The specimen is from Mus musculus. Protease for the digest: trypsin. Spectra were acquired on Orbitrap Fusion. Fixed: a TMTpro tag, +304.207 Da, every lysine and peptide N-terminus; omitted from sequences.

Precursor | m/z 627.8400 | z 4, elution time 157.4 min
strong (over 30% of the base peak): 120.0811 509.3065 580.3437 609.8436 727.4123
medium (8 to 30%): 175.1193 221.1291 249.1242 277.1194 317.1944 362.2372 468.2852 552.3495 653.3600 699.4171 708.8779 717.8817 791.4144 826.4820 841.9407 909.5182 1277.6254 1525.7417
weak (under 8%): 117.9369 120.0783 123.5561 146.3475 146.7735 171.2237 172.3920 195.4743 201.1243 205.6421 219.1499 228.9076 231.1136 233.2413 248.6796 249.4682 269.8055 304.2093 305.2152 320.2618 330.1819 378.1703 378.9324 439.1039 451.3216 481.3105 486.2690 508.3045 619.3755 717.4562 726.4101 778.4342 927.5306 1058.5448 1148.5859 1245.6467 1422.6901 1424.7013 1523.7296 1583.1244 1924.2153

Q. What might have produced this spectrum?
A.
- GFAFVTFESPADAKDAAR [almost certain]

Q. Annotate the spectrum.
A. {"580.3437": "b3", "120.0811": "immonium F", "727.4123": "b4", "509.3065": "b2", "609.8436": "y9²⁺", "468.2852": "y6²⁺", "317.1944": "y3", "221.1291": "internal TF-CO", "653.3600": "y10²⁺", "699.4171": "a4", "717.8817": "y11²⁺", "909.5182": "b6-H2O", "175.1193": "y1", "791.4144": "y12²⁺", "249.1242": "internal TF", "552.3495": "a3", "841.9407": "y13²⁺", "826.4820": "b5", "362.2372": "b1", "277.1194": "internal FE", "708.8779": "y11-H2O²⁺", "481.3105": "a2", "305.2152": "intact tag", "927.5306": "b6", "619.3755": "internal DAK", "201.1243": "internal VT", "231.1136": "internal TF-H2O", "378.1703": "internal TFE"}

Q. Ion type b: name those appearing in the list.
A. b1, b2, b3, b4, b5 and b6.